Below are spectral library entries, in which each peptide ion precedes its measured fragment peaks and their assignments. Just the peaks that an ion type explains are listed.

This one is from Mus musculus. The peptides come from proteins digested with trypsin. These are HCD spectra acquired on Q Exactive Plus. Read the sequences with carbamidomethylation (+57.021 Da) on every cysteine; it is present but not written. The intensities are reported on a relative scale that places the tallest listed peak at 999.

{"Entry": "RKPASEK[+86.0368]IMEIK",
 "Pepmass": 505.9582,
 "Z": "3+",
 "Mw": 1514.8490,
 "peaks": [[996.5949, 181, "b8"], [883.5013, 410, "b7"], [847.4969, 304, "y6"], [669.3723, 576, "b6"], [641.3766, 263, "a6"], [633.3672, 657, "y5"], [520.2823, 765, "y4"], [498.7966, 340, "b8^2+"], [489.7939, 201, "b8-18^2+"], [453.2936, 254, "b4"], [442.2553, 622, "b7^2+"], [433.2505, 370, "b7-18^2+"], [425.3024, 222, "a4"], [389.2416, 198, "y3"], [374.1748, 380, "int(IME)"], [371.2309, 297, "y3-18"], [285.2040, 279, "b2"], [261.6613, 209, "b5-18^2+"], [261.0911, 431, "int(ME)"], [260.1975, 823, "y2"], [245.1331, 175, "int(IM)"], [147.1133, 999, "y1"], [130.0867, 673, "y1-17"], [129.1027, 690, "y1-18"]]}
Assignment confidence: high, 90%

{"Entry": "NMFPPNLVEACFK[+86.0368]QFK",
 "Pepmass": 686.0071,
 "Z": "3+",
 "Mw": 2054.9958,
 "peaks": [[1014.5156, 388, "y7"], [943.4785, 287, "y6"], [832.4351, 209, "y13^2+"], [814.3950, 233, "b7"], [783.4429, 352, "y5"], [701.3122, 220, "b6"], [636.3778, 320, "y4"], [521.3092, 226, "int(PPNLV)"], [422.2410, 746, "y3"], [405.2151, 185, "y3-17"], [404.2291, 282, "y3-18"], [393.1604, 404, "b3"], [309.1567, 753, "int(PPN)"], [294.1817, 184, "y2"], [246.0913, 269, "b2"], [218.0964, 614, "a2"], [212.1041, 236, "int(PN)"], [147.1130, 445, "y1"], [130.0865, 190, "y1-17"], [129.1028, 454, "y1-18"], [120.0812, 999, "imm. F"]]}
Assignment confidence: high, 90%

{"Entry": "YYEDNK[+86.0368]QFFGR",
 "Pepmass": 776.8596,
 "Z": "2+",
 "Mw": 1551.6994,
 "peaks": [[1389.6576, 87, "y10"], [1226.5839, 439, "y9"], [1208.5685, 83, "y9-18"], [1097.5409, 318, "y8"], [1080.5045, 38, "y8-17"], [982.5134, 226, "y7"], [965.4863, 49, "y7-17"], [868.4640, 110, "y6"], [654.3377, 148, "y5"], [637.3150, 63, "y5-17"], [572.2679, 21, "int(DNK[+86.0368]Q)"], [526.2780, 202, "y4"], [379.2093, 151, "y3"], [362.1857, 26, "y3-17"], [343.1996, 23, "int(K[+86.0368]Q)"], [327.1348, 84, "b2"], [299.1396, 563, "a2"], [293.1142, 36, "int(YE)"], [265.1188, 51, "int(YE-28)"], [232.1409, 175, "y2"], [215.1136, 32, "y2-17"], [175.1195, 80, "y1"], [136.0760, 999, "imm. Y"], [120.0806, 21, "imm. F"]]}
Assignment confidence: high, 90%

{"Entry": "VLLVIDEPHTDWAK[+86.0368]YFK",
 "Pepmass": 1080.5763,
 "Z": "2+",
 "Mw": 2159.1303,
 "peaks": [[1622.7502, 37, "y12"], [1378.6742, 173, "y10"], [1281.6287, 68, "y9"], [1144.5706, 110, "y8"], [1043.5206, 110, "y7"], [928.4952, 238, "y6"], [742.4186, 97, "y5"], [689.8478, 41, "y10^2+"], [671.3783, 87, "y4"], [472.2548, 58, "int(WAK[+86.0368])"], [457.2435, 140, "y3"], [451.1927, 75, "int(PHTD)"], [425.3118, 101, "b4"], [397.3170, 84, "a4"], [358.1633, 47, "int(IDE)"], [336.1689, 41, "int(PHT)"], [328.1862, 51, "int(VID)"], [326.2443, 677, "b3"], [294.1818, 142, "y2"], [286.1765, 45, "int(AK[+86.0368])"], [235.1196, 133, "int(PH)"], [229.1188, 36, "int(ID)"], [227.1768, 85, "int(LL)"], [213.1603, 999, "b2"], [185.1653, 501, "a2"], [147.1129, 108, "y1"], [136.0758, 72, "imm. Y"], [130.0865, 58, "y1-17"], [129.1024, 82, "y1-18"], [120.0808, 58, "imm. F"], [110.0712, 41, "imm. H"]]}
Assignment confidence: high, 90%